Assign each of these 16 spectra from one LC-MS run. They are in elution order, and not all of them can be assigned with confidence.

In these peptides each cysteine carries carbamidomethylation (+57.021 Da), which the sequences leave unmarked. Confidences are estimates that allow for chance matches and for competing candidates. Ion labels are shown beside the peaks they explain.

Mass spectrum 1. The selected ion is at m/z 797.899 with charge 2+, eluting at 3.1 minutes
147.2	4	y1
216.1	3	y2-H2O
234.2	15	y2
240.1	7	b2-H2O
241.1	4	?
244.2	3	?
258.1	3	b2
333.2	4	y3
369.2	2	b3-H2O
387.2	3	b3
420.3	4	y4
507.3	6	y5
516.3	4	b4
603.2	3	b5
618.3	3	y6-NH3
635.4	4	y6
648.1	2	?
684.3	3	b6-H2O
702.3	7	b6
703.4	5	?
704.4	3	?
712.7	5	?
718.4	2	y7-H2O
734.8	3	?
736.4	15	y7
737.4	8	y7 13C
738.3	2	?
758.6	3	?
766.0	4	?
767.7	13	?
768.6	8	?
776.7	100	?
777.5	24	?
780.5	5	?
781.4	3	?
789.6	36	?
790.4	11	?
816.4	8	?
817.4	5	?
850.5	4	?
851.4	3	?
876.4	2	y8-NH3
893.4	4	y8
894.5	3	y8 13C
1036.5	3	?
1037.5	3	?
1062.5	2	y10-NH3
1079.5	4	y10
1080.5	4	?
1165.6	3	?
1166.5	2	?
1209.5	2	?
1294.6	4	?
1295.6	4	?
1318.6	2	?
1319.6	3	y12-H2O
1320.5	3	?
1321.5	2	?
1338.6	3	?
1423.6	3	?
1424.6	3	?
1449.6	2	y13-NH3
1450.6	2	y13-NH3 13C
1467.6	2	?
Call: KEEESVR(cit)TQSSVSK, probability 90%
Mods: citrullination on R7 | Organism: Homo sapiens | Order taken from the database: K1-E2

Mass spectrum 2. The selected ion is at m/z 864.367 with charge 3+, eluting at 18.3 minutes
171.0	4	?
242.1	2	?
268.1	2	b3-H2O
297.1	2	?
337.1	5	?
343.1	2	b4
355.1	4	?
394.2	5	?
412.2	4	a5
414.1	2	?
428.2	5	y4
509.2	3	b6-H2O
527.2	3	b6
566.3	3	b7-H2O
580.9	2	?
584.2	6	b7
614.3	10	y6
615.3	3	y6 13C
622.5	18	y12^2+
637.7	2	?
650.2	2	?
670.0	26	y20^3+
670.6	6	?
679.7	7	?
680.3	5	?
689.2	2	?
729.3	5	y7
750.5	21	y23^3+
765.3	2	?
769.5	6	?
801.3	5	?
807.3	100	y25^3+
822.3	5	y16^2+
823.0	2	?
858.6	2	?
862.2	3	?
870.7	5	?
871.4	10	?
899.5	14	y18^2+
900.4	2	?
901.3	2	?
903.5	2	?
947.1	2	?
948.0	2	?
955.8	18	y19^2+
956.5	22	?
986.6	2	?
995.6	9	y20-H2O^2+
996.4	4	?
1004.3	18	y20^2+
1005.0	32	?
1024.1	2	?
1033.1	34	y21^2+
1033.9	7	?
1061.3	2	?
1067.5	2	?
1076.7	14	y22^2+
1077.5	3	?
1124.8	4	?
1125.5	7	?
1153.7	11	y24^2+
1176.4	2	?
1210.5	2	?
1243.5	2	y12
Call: GDP(ox)GPSGPP(ox)GPP(ox)GDDGERGDDGEVGPR, probability 75%

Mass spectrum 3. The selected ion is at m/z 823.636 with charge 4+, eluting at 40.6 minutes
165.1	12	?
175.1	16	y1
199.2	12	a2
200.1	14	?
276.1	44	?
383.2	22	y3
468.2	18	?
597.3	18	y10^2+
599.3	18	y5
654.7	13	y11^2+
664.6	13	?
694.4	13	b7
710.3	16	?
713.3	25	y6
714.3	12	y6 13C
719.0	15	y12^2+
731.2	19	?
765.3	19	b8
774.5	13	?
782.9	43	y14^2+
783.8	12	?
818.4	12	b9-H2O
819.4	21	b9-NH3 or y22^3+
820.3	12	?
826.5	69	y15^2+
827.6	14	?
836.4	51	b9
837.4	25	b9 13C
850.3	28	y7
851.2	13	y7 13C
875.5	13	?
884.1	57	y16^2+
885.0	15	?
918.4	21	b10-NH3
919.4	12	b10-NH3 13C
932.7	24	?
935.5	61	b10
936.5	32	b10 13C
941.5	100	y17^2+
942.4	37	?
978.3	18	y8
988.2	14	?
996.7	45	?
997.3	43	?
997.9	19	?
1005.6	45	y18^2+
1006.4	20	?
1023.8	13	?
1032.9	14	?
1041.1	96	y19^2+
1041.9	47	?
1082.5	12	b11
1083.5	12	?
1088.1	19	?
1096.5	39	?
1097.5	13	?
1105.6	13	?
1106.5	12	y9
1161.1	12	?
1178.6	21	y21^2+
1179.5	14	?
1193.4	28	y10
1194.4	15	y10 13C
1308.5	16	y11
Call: LLGPQNAAAVFQAQDDSGAQDSQQHNSEHAR isolated at M+1, probability 90%
Mods: none | Organism: Homo sapiens | Order taken from the database: L1-A7, G18-A19, S27-E28, H29-A30

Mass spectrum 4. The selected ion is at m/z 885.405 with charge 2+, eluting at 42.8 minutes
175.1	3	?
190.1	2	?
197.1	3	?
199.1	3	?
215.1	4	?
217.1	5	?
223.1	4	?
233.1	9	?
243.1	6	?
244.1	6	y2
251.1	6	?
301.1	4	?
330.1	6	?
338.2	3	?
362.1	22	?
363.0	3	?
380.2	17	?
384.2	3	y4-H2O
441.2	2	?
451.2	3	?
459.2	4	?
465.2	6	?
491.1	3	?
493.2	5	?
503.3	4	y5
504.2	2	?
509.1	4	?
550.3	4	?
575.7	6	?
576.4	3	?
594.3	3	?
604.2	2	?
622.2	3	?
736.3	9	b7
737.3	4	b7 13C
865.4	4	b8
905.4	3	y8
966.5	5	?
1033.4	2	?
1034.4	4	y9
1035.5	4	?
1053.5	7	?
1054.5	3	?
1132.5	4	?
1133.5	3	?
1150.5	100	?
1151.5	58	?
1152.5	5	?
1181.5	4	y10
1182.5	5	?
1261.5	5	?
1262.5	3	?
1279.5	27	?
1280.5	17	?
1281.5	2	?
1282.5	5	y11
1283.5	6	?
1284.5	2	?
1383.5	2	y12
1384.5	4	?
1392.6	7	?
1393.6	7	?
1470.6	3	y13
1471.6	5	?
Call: NGQSTTFECQ(deam)ITGTPK, probability 85%
Mods: deamidation on Q10 | Organism: Homo sapiens | Order taken from the database: N1-Q3, C9-I11, T12-T14, P15-K16

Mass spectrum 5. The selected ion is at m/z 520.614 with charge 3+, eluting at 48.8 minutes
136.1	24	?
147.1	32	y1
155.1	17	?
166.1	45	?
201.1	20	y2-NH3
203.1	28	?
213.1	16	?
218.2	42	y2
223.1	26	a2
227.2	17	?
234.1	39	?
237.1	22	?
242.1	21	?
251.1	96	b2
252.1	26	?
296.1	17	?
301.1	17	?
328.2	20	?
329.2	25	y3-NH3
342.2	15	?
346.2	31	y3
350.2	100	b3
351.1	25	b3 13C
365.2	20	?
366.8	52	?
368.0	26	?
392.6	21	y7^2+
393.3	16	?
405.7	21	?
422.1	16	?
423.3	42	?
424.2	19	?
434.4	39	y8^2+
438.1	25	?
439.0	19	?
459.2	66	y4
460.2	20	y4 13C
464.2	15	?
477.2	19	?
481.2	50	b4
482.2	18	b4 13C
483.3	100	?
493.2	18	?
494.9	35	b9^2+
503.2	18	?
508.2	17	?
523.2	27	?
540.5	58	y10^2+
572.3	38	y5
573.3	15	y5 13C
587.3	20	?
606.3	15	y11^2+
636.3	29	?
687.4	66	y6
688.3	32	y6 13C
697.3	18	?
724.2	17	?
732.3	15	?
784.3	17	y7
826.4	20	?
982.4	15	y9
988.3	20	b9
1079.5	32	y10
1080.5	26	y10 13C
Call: IHVMPDT(-h2o)PDILQAK, probability 55%; or IHVMPD(-h2o)TPDILQAK, probability 35%
Too few site-determining ions to place the modification firmly.
Organism: Homo sapiens

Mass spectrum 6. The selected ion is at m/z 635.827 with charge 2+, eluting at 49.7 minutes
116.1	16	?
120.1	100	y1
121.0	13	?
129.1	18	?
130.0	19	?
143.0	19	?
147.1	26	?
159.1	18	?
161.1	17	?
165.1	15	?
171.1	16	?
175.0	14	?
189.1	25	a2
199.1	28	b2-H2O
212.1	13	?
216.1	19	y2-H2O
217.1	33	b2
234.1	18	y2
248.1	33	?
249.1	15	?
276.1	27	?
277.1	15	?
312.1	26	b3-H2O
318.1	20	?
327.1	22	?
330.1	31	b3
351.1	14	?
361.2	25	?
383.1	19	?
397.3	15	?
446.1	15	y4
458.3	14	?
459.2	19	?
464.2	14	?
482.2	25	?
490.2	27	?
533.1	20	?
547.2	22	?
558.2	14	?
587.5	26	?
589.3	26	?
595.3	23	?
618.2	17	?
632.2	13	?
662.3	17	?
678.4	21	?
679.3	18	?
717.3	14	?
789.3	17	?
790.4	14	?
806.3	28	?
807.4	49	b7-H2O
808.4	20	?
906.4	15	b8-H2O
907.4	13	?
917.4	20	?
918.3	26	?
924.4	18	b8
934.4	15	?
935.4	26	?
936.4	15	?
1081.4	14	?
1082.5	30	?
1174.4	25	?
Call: ESLIMNHVLNT, probability 99%
Mods: none | Organism: Homo sapiens | Order taken from the database: E1-S2, I4-H7

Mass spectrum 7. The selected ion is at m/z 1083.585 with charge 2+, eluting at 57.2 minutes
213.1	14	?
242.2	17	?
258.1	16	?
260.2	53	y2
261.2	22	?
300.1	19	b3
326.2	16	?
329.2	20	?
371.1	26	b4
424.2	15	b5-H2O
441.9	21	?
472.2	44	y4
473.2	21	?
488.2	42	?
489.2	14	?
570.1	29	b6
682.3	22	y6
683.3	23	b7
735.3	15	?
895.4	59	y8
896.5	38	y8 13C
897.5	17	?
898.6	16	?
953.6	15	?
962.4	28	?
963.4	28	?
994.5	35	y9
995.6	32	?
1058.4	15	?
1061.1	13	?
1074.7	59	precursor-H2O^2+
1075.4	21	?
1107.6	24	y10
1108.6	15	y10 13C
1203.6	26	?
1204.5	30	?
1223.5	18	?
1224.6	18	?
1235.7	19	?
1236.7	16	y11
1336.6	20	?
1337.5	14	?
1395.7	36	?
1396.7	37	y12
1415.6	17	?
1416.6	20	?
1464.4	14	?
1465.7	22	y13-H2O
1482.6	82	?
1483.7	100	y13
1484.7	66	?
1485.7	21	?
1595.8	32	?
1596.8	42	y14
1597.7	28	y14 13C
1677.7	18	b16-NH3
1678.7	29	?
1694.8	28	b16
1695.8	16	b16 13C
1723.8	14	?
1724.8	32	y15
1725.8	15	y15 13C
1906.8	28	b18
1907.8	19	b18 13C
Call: LGEAAQLSCQ(deam)IVGRPLPDIK, probability 80%

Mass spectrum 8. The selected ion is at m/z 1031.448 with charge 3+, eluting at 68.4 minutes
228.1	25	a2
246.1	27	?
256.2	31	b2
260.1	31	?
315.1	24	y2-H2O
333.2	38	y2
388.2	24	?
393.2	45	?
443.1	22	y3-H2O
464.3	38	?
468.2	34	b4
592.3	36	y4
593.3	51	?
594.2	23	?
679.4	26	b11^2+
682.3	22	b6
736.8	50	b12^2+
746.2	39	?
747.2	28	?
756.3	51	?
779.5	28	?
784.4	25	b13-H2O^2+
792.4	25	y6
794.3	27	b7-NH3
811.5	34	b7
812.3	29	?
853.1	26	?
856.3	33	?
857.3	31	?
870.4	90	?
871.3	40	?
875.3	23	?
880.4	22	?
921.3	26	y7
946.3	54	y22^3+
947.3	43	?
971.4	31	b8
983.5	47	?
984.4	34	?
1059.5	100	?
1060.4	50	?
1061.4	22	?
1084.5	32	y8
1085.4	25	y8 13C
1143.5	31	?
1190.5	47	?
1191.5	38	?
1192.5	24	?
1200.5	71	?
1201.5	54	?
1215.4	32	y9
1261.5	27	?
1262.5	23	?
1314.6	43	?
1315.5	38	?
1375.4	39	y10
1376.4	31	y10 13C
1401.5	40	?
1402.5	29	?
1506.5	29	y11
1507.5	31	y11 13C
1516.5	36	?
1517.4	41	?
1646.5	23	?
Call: RVPDITECKEEDIMCMYEAEMQWK isolated at M+1, probability 85%
Mods: only the fixed ones | Organism: Homo sapiens | Order taken from the database: R1-V2, P3-D4, I5-T6, K9-E11, A19-E20, M21-Q22, W23-K24

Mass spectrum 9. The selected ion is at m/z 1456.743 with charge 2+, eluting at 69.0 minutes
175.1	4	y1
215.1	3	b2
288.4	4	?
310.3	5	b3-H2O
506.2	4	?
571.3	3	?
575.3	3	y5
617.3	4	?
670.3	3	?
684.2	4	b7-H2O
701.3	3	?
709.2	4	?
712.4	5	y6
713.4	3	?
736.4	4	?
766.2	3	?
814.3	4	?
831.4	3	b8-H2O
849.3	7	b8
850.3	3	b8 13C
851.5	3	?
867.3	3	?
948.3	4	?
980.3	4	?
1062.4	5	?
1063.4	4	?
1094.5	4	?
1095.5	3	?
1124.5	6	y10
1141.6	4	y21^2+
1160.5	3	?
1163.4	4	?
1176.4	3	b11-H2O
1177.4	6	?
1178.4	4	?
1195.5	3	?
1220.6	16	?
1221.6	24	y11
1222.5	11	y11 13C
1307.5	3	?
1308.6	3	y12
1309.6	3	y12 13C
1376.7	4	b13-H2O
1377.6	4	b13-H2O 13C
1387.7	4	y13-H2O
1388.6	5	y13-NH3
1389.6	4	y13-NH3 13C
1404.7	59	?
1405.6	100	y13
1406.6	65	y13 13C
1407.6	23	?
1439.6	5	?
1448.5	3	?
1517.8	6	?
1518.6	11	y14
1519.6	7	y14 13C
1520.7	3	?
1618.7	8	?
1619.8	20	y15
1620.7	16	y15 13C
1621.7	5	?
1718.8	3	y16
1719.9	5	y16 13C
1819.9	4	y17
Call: ITISTDAFEDTVTIPSPPTN(deam)VHASEIR, probability 80%

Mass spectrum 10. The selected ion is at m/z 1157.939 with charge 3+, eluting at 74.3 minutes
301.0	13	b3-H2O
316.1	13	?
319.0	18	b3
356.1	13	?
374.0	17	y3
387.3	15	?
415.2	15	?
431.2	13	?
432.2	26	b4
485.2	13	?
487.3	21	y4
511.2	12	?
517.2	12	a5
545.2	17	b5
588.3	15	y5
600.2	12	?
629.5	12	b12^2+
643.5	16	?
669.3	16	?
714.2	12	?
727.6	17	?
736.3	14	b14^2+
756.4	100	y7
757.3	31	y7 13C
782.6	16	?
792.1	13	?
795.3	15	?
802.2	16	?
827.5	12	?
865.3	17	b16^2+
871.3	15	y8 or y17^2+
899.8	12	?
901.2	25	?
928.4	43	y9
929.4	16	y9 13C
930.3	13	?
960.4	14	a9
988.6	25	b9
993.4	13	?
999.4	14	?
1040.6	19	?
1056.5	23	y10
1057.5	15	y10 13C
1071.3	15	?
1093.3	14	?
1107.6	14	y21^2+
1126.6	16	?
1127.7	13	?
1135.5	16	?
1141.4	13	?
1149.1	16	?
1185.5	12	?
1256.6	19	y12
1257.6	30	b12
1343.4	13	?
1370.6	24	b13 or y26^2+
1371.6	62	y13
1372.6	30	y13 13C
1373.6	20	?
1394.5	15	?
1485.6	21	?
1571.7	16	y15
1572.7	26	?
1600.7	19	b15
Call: CSALLSVKEPATITEEAVSIDVTQGDPATLQVK isolated at M+1, probability 90%
Mods: only the fixed ones | Organism: Homo sapiens | Order taken from the database: C1-A3, S6-E9, P10-T12, I13-T14, A17-V18, S19-I20, V22-T23, G25-D26, P27-A28, Q31-K33

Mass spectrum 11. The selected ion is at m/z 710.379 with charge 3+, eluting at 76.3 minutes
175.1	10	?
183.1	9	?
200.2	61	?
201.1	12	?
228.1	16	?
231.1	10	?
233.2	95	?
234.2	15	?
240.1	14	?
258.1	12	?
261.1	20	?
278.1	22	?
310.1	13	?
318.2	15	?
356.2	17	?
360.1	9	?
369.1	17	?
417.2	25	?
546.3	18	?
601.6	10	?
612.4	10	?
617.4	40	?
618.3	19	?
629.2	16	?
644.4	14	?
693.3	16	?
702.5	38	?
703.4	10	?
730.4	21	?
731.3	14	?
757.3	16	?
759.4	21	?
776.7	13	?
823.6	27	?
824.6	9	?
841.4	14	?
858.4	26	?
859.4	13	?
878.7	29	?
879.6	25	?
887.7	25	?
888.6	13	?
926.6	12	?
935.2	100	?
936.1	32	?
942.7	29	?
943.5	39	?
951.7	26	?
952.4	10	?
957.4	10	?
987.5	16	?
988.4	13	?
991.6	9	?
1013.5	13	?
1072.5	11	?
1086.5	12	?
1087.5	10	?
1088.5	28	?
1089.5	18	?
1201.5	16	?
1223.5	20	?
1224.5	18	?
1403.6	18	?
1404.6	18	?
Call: no reliable match

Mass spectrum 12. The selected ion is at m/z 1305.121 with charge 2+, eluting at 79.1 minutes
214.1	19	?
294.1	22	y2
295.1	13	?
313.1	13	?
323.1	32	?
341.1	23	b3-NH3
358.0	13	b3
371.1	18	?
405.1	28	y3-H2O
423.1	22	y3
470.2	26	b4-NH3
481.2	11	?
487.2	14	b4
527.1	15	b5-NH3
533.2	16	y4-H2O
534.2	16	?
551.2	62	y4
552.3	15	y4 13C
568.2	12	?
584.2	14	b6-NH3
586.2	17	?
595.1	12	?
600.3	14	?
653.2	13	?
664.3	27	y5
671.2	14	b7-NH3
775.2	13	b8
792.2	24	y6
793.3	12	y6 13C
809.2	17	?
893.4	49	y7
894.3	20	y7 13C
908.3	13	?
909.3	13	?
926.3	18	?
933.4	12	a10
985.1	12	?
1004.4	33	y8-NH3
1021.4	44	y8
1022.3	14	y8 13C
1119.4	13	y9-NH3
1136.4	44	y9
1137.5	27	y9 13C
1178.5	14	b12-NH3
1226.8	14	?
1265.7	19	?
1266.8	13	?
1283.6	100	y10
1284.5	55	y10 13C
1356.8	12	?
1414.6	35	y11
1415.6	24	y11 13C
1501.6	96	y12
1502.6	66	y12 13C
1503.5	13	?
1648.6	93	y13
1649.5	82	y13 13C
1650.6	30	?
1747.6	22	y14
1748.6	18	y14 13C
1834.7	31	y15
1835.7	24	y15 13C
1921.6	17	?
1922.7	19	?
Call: R(cit)TVEGGSSSVFSMFDQTQIQEFK, probability 90%
Mods: citrullination on R1 | Organism: Homo sapiens | Order taken from the database: R1-V3, G5-S8, F22-K23

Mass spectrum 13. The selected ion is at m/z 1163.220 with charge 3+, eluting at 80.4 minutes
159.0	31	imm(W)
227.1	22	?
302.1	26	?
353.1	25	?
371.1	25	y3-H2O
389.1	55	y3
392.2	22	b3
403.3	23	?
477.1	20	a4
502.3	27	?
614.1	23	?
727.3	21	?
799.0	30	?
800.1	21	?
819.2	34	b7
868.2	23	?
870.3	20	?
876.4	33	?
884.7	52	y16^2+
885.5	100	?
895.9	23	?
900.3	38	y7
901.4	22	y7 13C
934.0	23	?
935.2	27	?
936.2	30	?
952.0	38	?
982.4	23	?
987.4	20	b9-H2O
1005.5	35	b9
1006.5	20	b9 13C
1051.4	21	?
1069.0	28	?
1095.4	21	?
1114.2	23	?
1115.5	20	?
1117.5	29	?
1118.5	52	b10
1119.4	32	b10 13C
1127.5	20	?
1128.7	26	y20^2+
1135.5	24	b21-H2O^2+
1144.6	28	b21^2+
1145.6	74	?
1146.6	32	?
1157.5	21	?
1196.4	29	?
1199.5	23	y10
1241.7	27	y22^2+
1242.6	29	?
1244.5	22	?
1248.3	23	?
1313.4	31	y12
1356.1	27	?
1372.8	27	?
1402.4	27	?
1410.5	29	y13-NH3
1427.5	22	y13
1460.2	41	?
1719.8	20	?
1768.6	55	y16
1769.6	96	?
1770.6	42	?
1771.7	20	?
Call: FDEIKADSVILSWDVPEDNGGGEITCYSIEK isolated at M+1, probability 85%
Mods: only the fixed ones | Organism: Homo sapiens | Order taken from the database: F1-E3, I4-D7, S8-V9, S12-V15, P16-D18, G22-I24, T25-S28, I29-K31

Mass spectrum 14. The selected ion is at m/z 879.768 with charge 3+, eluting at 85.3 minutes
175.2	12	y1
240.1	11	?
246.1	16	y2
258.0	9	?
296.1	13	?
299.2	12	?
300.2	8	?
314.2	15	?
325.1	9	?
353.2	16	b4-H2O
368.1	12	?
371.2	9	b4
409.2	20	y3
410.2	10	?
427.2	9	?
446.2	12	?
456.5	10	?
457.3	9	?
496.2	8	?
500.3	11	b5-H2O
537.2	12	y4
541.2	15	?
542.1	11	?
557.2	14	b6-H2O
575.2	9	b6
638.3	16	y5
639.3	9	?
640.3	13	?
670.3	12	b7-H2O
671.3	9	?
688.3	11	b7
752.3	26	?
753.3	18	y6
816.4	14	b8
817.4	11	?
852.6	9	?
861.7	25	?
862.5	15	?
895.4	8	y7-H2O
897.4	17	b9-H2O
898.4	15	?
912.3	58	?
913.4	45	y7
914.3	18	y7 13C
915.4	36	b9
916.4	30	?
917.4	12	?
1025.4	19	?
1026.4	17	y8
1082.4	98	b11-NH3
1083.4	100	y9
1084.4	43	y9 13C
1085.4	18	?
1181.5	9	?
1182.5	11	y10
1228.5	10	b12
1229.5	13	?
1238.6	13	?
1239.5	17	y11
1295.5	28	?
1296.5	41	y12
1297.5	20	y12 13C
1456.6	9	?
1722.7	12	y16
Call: ELGAFGLQVPSELGGVGLCN(deam)TQYAR, probability 85%
Mods: deamidation on N20 | Organism: Homo sapiens | Order taken from the database: E1-A4, F5-G6, P10-E12

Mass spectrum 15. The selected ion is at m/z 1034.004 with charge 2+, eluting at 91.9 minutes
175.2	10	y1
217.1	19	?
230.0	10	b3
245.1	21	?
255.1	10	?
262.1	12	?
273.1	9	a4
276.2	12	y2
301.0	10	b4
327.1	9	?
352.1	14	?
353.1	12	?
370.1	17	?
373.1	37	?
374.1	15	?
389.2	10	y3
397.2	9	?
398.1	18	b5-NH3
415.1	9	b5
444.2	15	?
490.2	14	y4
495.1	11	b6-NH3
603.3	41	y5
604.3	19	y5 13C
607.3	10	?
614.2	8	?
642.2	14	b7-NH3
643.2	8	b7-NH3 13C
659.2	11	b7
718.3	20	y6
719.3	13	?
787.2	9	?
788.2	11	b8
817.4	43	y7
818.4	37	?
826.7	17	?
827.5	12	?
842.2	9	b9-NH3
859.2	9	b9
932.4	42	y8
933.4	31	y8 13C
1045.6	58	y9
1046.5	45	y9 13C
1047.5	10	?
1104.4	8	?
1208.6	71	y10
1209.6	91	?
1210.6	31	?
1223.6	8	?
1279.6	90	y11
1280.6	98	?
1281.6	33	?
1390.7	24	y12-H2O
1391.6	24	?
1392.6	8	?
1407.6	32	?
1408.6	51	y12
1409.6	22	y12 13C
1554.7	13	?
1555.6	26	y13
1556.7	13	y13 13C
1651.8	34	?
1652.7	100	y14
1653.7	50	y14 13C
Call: GDGANPFQ(deam)AYLDVDLTLTR, probability 85%
Mods: deamidation on Q8 | Organism: Homo sapiens | Order taken from the database: G1-G3

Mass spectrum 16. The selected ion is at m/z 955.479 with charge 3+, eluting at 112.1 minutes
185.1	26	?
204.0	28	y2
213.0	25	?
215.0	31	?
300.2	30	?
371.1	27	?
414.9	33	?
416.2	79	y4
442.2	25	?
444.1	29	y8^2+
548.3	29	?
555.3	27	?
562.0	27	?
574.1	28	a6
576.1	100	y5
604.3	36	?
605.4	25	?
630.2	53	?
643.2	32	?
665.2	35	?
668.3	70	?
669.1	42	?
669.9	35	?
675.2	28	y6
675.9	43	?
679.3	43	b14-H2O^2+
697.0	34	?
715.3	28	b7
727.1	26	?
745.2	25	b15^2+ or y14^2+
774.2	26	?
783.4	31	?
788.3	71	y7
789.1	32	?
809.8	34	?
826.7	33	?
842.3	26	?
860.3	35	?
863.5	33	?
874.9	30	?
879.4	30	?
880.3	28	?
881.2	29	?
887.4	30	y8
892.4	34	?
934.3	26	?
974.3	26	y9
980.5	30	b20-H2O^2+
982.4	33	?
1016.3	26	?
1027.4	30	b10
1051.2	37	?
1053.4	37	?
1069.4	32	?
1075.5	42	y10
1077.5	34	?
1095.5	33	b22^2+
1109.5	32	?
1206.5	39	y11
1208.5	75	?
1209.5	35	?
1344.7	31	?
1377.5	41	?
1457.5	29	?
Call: GDVQSDILAQGFGSLGLMTSVLVCPDGK, probability 90%
Mods: only the fixed ones | Organism: Homo sapiens | Order taken from the database: G1-I7, L8-Q10, G11-L17, P25-D26, G27-K28

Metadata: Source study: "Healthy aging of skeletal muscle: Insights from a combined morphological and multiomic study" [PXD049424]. Source organism: Homo sapiens. Digestion enzyme: trypsin. Mass spectrometer: Orbitrap Fusion Lumos. Fragmentation method: HCD. Fragment m/z values are accurate only to about 0.5.